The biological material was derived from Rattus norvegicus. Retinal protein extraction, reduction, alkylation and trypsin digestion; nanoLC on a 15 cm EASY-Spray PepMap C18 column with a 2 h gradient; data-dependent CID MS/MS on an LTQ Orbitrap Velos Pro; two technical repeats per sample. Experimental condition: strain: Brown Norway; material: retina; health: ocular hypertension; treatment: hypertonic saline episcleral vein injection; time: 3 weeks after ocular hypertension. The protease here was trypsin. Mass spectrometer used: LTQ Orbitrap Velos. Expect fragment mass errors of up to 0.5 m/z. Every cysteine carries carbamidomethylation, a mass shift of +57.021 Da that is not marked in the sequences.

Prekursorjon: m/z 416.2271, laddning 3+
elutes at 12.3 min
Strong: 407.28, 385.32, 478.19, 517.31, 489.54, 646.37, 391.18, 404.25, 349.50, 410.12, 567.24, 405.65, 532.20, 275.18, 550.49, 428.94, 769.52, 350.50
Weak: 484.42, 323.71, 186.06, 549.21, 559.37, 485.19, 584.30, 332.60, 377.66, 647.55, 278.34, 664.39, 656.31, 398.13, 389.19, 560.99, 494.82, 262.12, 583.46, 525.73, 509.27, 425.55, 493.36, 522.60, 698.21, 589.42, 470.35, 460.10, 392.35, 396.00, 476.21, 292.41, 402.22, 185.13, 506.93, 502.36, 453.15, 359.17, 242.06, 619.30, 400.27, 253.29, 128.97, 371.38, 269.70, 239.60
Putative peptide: LKEVLDASESR
Match probability: 0.99
Mods: none; Chemical formula: C52H91N15O20; Mass error: +2.4 ppm; Backbone bonds with an ion: 8 of 10; Neutral mass: 1245.659 Da
Ions assigned: 242.06 b2, 262.12 y2, 275.18 y5^2, 292.41 b5^2, 332.60 y6^2, 349.50 b6^2, 385.32 b7^2, 389.19 y7^2, 391.18 y3, 392.35 y3 isotope, 410.12 precursor-H2O^3, 428.94 b8^2, 470.35 b4, 478.19 y4, 493.36 b9^2, 549.21 y5, 567.24 y10^2, 583.46 b5, 664.39 y6, 769.52 b7